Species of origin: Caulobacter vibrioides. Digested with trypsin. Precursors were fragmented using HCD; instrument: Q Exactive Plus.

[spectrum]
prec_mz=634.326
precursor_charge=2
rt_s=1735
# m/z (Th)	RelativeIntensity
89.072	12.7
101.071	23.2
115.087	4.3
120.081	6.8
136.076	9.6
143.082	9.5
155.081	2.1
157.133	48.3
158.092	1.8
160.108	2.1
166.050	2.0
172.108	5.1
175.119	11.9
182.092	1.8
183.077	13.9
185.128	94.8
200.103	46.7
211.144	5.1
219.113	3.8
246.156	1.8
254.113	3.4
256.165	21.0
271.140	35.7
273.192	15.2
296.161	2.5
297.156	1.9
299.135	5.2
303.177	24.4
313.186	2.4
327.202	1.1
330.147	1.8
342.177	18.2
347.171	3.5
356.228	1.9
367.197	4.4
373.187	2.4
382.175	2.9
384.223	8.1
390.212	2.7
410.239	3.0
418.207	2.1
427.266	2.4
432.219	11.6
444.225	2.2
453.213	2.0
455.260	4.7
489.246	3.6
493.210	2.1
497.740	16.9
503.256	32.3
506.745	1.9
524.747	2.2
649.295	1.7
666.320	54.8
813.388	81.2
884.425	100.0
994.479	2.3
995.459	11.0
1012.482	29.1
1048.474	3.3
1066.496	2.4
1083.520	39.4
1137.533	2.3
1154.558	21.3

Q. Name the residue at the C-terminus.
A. Arginine (R).

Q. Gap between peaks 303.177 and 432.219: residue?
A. The gap is 129.042, which matches glutamate (E), residue mass 129.043.

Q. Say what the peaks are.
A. 175.119 -> y1 +R; 246.156 -> y2 +A; 303.177 -> y3 +G; 432.219 -> y4 +E; 503.256 -> y5 +A; 666.320 -> y6 +Y; 813.388 -> y7 +F; 884.425 -> y8 +A; 1012.482 -> y9 +Q; 506.745 -> y9++; 1083.520 -> y10 +A; 1154.558 -> y11 +A; 185.128 -> b2 +IA; 256.165 -> b3 +A; 384.223 -> b4 +Q; 455.260 -> b5 +A; 158.092 -> y1-NH3; 649.295 -> y6-NH3; 994.479 -> y9-H2O; 995.459 -> y9-NH3; 497.740 -> y9-H2O++; 1066.496 -> y10-NH3; 1137.533 -> y11-NH3; 367.197 -> b4-NH3; 157.133 -> a2; 356.228 -> a4; 427.266 -> a5; 115.087 -> internal AA-CO; 143.082 -> internal AA; 172.108 -> internal AQ-CO; 200.103 -> internal AQ; 219.113 -> internal AF; 271.140 -> internal AAQ; 342.177 -> internal AAQA; 347.171 -> internal QAF; 382.175 -> internal AFY; 418.207 -> internal AQAF; 453.213 -> internal AFYA; 101.071 -> imm. Q; 120.081 -> imm. F; 136.076 -> imm. Y

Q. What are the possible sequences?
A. IAAQAFYAEGAR
Est. probability: 99%

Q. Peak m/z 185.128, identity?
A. Peak m/z 185.128 -> b2: the first 2 residues (IA), charge 1+.

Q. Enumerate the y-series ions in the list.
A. y1, y2, y3, y4, y5, y6, y7, y8, y9, y10 and y11.

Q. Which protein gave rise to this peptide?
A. Soluble lytic murein transglycosylase SdpA (sdpA, A0A0H3C7P1), residues 394 to 405.